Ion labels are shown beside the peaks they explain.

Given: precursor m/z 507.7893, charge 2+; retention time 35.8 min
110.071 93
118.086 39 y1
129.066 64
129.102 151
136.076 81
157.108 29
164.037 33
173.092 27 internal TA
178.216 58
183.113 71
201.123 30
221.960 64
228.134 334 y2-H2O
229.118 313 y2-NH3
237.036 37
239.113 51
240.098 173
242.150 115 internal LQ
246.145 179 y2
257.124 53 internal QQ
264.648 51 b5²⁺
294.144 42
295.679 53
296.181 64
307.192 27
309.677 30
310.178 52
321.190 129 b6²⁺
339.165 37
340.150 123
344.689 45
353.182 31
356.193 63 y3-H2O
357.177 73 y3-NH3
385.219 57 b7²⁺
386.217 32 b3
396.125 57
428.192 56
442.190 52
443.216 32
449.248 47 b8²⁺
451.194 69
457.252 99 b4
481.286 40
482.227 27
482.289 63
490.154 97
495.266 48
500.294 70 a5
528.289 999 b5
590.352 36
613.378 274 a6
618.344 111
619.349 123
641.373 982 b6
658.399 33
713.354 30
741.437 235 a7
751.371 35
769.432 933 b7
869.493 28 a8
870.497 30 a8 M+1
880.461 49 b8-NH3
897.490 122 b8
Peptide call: RQTAALQQV 99%
PTMs: none
Molecular formula: C42H75N15O14
Error: +2.2 ppm
Share of listed intensity explained: 69%
Cleavages seen: 6 of 8
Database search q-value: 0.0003
Source protein: Mediator of RNA polymerase II transcription subunit 16 (MED16, Q9Y2X0)
Organism: Homo sapiens
Precursor neutral mass: 1013.564 Da
Order taken from the database: R1-T3

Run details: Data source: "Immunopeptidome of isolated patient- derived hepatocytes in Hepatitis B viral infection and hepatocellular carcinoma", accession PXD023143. Sample organism: Homo sapiens. Digestion enzyme: none used. The mass spectrometer used was Orbitrap Fusion Lumos, with HCD as the fragmentation method.